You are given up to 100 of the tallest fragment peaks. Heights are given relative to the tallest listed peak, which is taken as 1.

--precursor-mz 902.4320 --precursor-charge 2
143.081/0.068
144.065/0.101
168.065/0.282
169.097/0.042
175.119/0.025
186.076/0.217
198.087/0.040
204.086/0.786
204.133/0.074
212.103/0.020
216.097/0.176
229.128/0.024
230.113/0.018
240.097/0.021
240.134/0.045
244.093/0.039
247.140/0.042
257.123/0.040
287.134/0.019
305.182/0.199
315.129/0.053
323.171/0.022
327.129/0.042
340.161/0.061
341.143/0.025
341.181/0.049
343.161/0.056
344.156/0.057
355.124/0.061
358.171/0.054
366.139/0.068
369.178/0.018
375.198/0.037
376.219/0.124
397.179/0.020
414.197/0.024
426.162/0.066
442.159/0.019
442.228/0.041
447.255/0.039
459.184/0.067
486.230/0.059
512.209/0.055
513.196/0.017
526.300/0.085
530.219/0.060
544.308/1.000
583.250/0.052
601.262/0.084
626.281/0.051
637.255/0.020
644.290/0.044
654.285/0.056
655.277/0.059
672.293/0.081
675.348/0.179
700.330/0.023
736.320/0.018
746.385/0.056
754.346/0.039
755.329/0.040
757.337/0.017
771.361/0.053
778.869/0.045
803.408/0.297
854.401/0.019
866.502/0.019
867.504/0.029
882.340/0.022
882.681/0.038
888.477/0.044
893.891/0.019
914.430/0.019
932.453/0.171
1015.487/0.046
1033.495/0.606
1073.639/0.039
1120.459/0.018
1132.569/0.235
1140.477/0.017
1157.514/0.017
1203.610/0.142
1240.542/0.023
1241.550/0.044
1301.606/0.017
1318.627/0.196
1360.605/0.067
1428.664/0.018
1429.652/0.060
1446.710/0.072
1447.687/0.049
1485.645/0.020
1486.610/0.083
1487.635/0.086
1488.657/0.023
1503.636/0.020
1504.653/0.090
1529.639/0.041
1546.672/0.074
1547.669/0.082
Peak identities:
204.13	y2+
305.18	y3+
376.22	y4+
447.26	y5+
544.31	y6+
675.35	y7+
746.39	y8+
803.41	y9+
932.45	y10+
1033.50	y11+
1132.57	y12+
1203.61	y13+
1318.63	y14+
143.08	b2+
230.11	b3+
358.17	b4+
486.23	b5+
601.26	b6+
672.29	b7+
771.36	b8+
526.30	y6-H2O+
914.43	y10-H2O+
1015.49	y11-H2O+
1301.61	y14-NH3+
1429.65	y15-NH3+
778.87	y16-H2O++
212.10	b3-H2O+
340.16	b4-H2O+
341.14	b4-NH3+
583.25	b6-H2O+
654.29	b7-H2O+
854.40	b9-H2O+
169.10	internal-PA
198.09	internal-SQ-H2O
216.10	internal-SQ
229.13	internal-QQ-CO
240.13	internal-PAA
244.09	internal-QD
257.12	internal-QQ
287.13	internal-ASQ
315.13	internal-QDA
341.18	internal-PAAT
344.16	internal-SQQ
414.20	internal-QDAV
459.18	internal-SQQD
Peptide matches: {"AASQQDAVTEGAMPAATGK": "99%"}
Precursor mass error: +1.4 ppm
Share of listed intensity explained: 59%
Source protein: Myb-binding protein 1A (Mybbp1a, O35821)
Location: 1198-1216
Precursor neutral mass: 1802.849 Da

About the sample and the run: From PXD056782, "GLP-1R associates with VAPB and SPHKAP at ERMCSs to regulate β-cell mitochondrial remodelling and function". Organism: Rattus norvegicus. Experimental condition: material: beta cell line (insulinoma cells); extract: anti-FLAG co-immunoprecipitate, on-bead tryptic digest. Protein digestion was performed with trypsin. Recorded with HCD fragmentation (instrument: Q Exactive).